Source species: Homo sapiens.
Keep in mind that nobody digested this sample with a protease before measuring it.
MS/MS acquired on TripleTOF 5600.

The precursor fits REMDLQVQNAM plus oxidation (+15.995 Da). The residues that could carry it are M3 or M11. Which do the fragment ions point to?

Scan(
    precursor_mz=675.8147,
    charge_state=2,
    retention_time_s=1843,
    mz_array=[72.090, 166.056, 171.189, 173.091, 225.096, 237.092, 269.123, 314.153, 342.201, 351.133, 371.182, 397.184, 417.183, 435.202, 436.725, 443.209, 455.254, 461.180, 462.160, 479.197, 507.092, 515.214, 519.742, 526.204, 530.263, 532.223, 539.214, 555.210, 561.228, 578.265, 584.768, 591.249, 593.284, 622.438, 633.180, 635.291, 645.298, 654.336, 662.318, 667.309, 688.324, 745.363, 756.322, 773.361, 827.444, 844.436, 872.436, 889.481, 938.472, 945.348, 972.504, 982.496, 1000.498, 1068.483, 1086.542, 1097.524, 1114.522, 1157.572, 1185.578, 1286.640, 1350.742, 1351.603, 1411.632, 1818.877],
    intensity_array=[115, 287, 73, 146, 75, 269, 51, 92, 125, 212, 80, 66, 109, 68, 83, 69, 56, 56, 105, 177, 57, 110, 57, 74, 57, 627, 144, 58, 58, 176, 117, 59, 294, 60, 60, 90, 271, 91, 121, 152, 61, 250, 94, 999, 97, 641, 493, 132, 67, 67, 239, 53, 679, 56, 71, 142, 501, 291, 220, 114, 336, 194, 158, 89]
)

There is a fit between b4+ at 532.223, b6+ at 773.361 and b8+ at 1000.498 and M11, and none between b4+ at 532.223, b6+ at 773.361 and b8+ at 1000.498 and M3. The peptide is REMDLQVQNAM(+15.99); the site is M11.

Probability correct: 0.99
Peak assignments: y1+ (166.056), y2+ (237.092), b2-NH3+ (269.123), b5-H2O++ (314.153), y3+ (351.133), b7++ (436.725), y4-NH3+ (462.160), y4+ (479.197), b4+ (532.223), y5-NH3+ (561.228), y5+ (578.265), b10-NH3++ (584.768), b10++ (593.284), b5+ (645.298), precursor-NH3++ (667.309), b6-NH3+ (756.322), b6+ (773.361), a7+ (844.436), b7+ (872.436), a8+ (972.504), b8-H2O+ (982.496), b8+ (1000.498), a9+ (1086.542), b9-NH3+ (1097.524), b9+ (1114.522), b10+ (1185.578)